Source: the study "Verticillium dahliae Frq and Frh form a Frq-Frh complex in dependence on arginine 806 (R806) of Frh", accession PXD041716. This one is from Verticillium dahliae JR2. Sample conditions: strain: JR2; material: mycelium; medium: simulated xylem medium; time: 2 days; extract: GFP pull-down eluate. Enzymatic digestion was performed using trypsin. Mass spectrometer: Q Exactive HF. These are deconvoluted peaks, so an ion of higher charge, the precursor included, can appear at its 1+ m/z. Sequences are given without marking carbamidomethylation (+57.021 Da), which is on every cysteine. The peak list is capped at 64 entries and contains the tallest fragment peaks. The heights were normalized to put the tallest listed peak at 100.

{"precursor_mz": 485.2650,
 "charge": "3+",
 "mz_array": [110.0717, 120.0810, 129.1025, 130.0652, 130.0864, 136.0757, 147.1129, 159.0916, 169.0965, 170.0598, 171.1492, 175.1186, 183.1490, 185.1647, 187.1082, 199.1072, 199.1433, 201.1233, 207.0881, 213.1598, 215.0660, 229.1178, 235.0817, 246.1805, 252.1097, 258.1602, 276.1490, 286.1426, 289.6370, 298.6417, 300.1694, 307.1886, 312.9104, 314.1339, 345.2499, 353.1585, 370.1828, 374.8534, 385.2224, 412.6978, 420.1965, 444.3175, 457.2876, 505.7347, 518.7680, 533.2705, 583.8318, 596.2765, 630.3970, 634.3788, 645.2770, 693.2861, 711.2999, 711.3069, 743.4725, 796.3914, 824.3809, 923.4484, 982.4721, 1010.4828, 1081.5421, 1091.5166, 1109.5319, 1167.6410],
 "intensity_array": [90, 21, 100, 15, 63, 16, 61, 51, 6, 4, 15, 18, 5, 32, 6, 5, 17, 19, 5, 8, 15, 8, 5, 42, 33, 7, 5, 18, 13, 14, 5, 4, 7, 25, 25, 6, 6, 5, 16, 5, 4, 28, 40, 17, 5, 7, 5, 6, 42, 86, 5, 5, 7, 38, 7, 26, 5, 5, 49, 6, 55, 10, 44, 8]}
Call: HNTKDDLWVVVK, probability 0.99
Formula: C66H104N18O19
Precursor mass error: +0.5 ppm
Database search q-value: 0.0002
Protein match: fumarate reductase (NADH) (BJF96_g4313, A0AA44WKN3)
Position in protein: 550-561
Organism: Verticillium dahliae
Order not shown by the fragments: H1-N2, K4-D5
Interpreted peaks:
  129.1025 y1-H2O
  110.0717 imm H
  130.0864 y1-NH3
  147.1129 y1
  1081.5421 a9
  159.0916 imm W
  982.4721 a8
  1109.5319 b9
  246.1805 y2
  630.3970 y5
  711.3069 b6
  252.1097 b2
  444.3175 y4
  796.3914 a7
  345.2499 y3
  201.1233 int DL-CO
  505.7347 b8^2
  199.1433 int VV
  385.2224 int WVV
  171.1492 int VV-CO
  298.6417 b5^2
  289.6370 b5-H2O^2
  1091.5166 b9-H2O
  229.1178 int DL
  743.4725 y6
  1010.4828 b8
  596.2765 b5
  353.1585 b3
  412.6978 b7^2
  824.3809 b7
  693.2861 b6-H2O
  235.0817 b2-NH3
  300.1694 int LW
  307.1886 y5-NH3^2